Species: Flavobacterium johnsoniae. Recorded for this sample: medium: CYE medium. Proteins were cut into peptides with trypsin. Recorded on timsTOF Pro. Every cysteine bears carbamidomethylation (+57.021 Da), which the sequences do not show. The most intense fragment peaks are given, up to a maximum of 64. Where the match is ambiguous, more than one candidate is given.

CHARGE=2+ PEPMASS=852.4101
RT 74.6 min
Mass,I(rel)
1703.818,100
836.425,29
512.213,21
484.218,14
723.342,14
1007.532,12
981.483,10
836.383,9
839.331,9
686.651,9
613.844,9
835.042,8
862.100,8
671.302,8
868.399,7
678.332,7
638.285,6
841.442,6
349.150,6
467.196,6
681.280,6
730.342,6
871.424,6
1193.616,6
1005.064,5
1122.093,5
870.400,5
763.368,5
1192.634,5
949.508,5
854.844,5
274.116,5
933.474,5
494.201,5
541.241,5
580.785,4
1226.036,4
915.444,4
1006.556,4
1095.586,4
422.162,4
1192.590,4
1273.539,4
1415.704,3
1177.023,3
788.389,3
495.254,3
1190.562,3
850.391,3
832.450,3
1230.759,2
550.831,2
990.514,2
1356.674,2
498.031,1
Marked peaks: 495.25 [y(4)], 723.34 [y(6) +NN], 836.43 [y(7) +L], 949.51 [y(8) +I], 678.33 [y(11)(2+) +YWG], 349.15 [b(4)], 512.21 [b(5) +Y], 868.40 [b(8) +WGI], 981.48 [b(9) +L], 274.12 [b(3)-H2O], 494.20 [b(5)-H2O], 850.39 [b(8)-H2O], 484.22 [a(5)], 1703.82 [parent]
Best candidate: SGFGYWGILNNNAYK
ID confidence: 0.90
Alternative assignments: none close
Mods: none; Chemical formula: C80H110N20O22; Precursor mass error: -2.8 ppm; Intensity explained: 52%; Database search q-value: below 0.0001; Protein match: Porin (SAMN05444388_101124, A0A1M5FVJ1); Protein's organism: Flavobacterium johnsoniae; Neutral mass: 1702.806 Da; Stretches of unproven order: S1-G4, W6-G7, N12-K15